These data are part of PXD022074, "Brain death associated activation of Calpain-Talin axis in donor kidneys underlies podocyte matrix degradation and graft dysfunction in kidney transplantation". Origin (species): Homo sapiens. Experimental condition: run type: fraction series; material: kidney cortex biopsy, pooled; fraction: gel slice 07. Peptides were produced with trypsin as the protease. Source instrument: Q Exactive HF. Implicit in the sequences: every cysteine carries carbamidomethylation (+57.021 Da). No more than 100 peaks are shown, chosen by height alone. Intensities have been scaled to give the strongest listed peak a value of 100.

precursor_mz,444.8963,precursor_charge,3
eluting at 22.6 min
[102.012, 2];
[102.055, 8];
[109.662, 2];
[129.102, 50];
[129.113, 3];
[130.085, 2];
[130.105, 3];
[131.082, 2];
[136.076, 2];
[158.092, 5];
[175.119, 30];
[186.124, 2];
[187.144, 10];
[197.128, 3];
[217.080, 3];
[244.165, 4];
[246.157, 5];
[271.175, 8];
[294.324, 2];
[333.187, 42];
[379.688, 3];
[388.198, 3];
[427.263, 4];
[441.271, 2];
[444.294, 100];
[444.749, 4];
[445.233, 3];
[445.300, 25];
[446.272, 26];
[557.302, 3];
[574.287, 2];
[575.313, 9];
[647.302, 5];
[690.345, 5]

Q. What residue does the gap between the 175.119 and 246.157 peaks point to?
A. The interval measures 71.038 and matches alanine (A), residue mass 71.037.

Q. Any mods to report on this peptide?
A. No, none to report.

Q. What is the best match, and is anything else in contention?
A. GKKEAEDELSAR
Match confidence: 99%

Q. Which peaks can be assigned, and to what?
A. Imm-E at 102.055, Imm-R at 129.113, y1-NH3 at 158.092, y1 at 175.119, b2 at 186.124, y2 at 246.157, y3 at 333.187, b7²⁺ at 379.688, y5-H2O at 557.302, y10²⁺ at 574.287, y5 at 575.313, y6 at 690.345

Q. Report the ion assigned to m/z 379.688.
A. The ion b7²⁺ accounts for m/z 379.688: the first 7 residues (GKKEAED), charge 2+.